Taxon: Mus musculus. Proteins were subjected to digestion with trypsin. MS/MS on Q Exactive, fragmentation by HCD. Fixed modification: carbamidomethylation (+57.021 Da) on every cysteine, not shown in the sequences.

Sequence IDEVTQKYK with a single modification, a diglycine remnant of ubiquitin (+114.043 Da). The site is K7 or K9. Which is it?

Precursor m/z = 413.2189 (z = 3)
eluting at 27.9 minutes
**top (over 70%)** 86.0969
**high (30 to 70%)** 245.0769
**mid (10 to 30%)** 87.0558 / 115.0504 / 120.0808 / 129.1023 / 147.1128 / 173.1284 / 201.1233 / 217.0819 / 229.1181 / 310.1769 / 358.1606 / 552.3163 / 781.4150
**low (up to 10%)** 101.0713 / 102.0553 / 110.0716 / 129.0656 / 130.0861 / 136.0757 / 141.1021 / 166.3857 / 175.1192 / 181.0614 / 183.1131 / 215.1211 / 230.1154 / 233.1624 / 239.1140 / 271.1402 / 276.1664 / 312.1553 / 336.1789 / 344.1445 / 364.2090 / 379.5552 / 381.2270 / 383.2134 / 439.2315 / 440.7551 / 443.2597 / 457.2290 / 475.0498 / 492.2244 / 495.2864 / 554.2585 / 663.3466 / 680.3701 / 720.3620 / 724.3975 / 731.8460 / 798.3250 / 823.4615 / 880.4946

The residue carrying it is K7: IDEVTQK[GG]YK. The observation of y1 at 147.1128 and y2 at 310.1769 is consistent with K7 and inconsistent with K9.

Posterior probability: 0.99
Peak identities: {"147.1128": "y1 +K", "310.1769": "y2 +Y", "552.3163": "y3 +K[GG]", "680.3701": "y4 +Q", "781.4150": "y5 +T", "880.4946": "y6 +V", "440.7551": "y6++", "229.1181": "b2 +ID", "358.1606": "b3 +E", "457.2290": "b4 +V", "129.1023": "y1-H2O", "130.0861": "y1-NH3", "663.3466": "y4-NH3", "554.2585": "y8-NH3++", "201.1233": "a2", "217.0819": "int. DE-CO", "230.1154": "int. TQ", "245.0769": "int. DE", "344.1445": "int. DEV", "86.0969": "imm(L/I)", "101.0713": "imm(Q)", "102.0553": "imm(E)", "136.0757": "imm(Y)"}